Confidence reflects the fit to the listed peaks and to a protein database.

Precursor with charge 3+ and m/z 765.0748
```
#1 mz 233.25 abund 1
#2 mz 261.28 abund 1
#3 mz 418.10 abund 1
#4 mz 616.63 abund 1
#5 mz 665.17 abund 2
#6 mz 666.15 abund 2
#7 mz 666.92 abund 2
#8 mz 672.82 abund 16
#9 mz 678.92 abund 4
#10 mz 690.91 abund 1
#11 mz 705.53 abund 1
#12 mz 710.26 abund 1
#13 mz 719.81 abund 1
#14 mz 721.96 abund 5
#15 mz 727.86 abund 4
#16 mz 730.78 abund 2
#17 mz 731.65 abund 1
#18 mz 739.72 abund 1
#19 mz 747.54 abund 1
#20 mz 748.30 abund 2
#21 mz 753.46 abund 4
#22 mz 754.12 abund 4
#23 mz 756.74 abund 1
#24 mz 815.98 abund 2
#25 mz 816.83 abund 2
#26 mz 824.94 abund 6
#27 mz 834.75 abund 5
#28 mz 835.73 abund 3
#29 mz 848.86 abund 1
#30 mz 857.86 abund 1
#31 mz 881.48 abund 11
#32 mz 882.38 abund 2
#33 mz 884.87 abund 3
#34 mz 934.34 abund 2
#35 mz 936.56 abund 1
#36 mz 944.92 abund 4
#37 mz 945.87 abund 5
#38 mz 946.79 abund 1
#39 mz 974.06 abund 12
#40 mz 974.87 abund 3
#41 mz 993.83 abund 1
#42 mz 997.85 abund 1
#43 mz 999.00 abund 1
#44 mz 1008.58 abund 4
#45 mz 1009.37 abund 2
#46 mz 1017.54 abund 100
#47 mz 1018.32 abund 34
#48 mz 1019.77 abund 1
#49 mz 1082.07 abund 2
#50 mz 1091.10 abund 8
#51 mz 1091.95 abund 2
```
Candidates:
- LFSGQLQTLEDNLPLADKYK (confidence 60%)
Observed mass: 2292.203 Da
Assignments:
- y_18-NH3(3+) or y_18-H2O(3+), 672.82
- y_16(2+), 944.92

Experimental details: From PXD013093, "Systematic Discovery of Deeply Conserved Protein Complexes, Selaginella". Taxonomy: Selaginella moellendorffii. Sample conditions: run type: fraction series; material: green tissue; extract: native protein extract, size exclusion chromatography; fraction: SEC fraction 23. Protease for the digest: trypsin. Note that the instrument was Orbitrap Fusion Lumos. Low-resolution MS/MS; allow 0.5 m/z on fragment masses.